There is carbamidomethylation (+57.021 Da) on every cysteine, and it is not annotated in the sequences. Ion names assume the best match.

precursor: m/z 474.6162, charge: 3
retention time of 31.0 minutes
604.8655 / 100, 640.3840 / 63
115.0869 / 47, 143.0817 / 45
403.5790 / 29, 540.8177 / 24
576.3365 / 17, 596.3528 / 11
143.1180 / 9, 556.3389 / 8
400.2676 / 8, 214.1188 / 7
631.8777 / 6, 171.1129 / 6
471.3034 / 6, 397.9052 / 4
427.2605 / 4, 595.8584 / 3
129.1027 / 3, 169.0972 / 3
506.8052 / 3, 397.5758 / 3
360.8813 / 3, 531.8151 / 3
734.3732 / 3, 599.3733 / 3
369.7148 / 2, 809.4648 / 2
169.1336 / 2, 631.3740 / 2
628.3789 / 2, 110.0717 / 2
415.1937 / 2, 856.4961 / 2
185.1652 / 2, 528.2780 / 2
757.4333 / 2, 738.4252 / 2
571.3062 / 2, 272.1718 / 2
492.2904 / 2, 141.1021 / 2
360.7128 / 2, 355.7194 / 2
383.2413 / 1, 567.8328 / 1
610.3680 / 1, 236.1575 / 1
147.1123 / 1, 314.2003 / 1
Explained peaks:
ion	m/z
a1	115.09
y1-18	129.10
AP-28 internal	141.10
b1	143.08
y1	147.11
AP internal	169.10
b2	214.12
y4^2+	236.16
y3-17	383.24
y3	400.27
y11^3+	403.58
y12^3+	427.26
y4	471.30
y9^2+	506.81
y10^2+	556.34
y11-18^2+	595.86
y11-17^2+	596.35
y11^2+	604.87
PVRVGT internal	610.37
y12-18^2+	631.37
y12^2+	640.38
y7	757.43
y8	856.50
What it could be:
1) (+43.01)-VAPVRVGTQAPRK	0.99
Calculated mass: 1420.8263 Da
Bonds covered: 9 of 12
Protein: Treacle protein (TCOF1, Q13428)
Location: 656-668
Precursor neutral mass: 1420.827 Da
Residues whose order the peaks leave open: G7-Q9, P11-R12

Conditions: Species sampled: Homo sapiens. Recorded for this sample: strain: U2OS; treatment: untreated; time: 0 h; extract: His10-SUMO-2 conjugate purification (denaturing). The proteins underwent trypsin digestion. The peptide ions were fragmented by HCD.